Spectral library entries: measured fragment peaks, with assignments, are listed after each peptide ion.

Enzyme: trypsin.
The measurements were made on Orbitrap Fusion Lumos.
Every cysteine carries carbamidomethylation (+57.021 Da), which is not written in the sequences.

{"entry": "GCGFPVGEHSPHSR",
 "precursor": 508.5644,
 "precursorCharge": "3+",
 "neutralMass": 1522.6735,
 "ms2": [[101.071, 7], [110.071, 5, "Imm-H"], [120.080, 5, "Imm-F"], [127.049, 3], [169.133, 15, "int PV-28"], [175.118, 4, "y1"], [177.102, 7], [178.189, 3], [184.006, 3], [184.071, 14], [190.063, 6, "a2"], [197.128, 5, "int PV"], [201.032, 10], [218.059, 15, "b2"], [254.149, 6, "int PVG"], [262.150, 3, "y2"], [275.080, 12, "b3"], [302.149, 3, "int GFP"], [360.681, 5, "y6^2"], [383.191, 4, "int PVGE"], [394.153, 8], [430.251, 8], [444.708, 2, "y8-18^2"], [473.767, 6], [496.262, 17, "y4"], [500.271, 3], [503.330, 4], [520.255, 3], [583.291, 18, "y5"], [617.371, 8], [720.351, 17, "y6"], [746.415, 11], [849.401, 3, "y7"], [859.497, 4], [906.416, 54, "y8"], [1005.482, 21, "y9"], [1084.531, 12, "y10-18"], [1102.537, 100, "y10"], [1249.597, 8, "y11"], [1306.626, 11, "y12"]]}
Confidence in the match: 99%

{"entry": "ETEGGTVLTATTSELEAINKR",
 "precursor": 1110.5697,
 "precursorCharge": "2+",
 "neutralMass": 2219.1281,
 "ms2": [[129.102, 10], [147.113, 10], [175.119, 15, "y1"], [213.087, 8, "b2-18"], [227.102, 8], [260.196, 13], [298.136, 9], [309.119, 8], [327.129, 14], [340.186, 12], [345.154, 16], [417.257, 14, "y3"], [426.189, 8], [428.176, 9], [439.254, 7], [456.170, 7, "b5-18"], [527.241, 8], [530.340, 9, "y4"], [539.206, 28], [557.217, 28, "b6-18"], [601.378, 26, "y5"], [611.272, 8], [638.276, 21], [656.288, 20, "b7-18"], [698.444, 16], [730.422, 12, "y6"], [736.387, 8], [843.504, 18, "y7"], [972.547, 10, "y8"], [995.577, 33], [1059.577, 28, "y9"], [1123.670, 9], [1160.627, 34, "y10"], [1261.672, 65, "y11"], [1332.708, 71, "y12"], [1415.757, 14, "y13-18"], [1433.758, 100, "y13"], [1547.844, 74], [1646.898, 15], [2203.115, 9]]}
Confidence in the match: 99%

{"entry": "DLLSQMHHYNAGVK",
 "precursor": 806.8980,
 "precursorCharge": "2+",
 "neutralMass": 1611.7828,
 "ms2": [[129.102, 8, "y1-18"], [130.086, 5, "y1-17"], [143.118, 32], [147.113, 10, "y1"], [198.123, 6], [201.123, 20, "a2"], [229.093, 6], [229.118, 19, "b2"], [260.197, 7], [262.119, 5], [285.156, 36], [342.204, 6, "b3"], [354.177, 7], [371.203, 6], [376.162, 12], [399.198, 100], [405.162, 6], [407.265, 16], [485.221, 6], [502.250, 8], [505.284, 5], [518.270, 6], [519.274, 20], [521.308, 6], [522.310, 21], [546.267, 28], [547.269, 70], [619.329, 6], [636.357, 23], [647.320, 12], [651.346, 8, "y6"], [660.362, 9], [761.439, 8], [788.406, 11, "y7"], [789.428, 25], [925.458, 12, "y8"], [1056.503, 5, "y9"], [1239.563, 7, "b10"], [1271.595, 7, "y11"], [1367.625, 7, "b12"]]}
Confidence in the match: 99%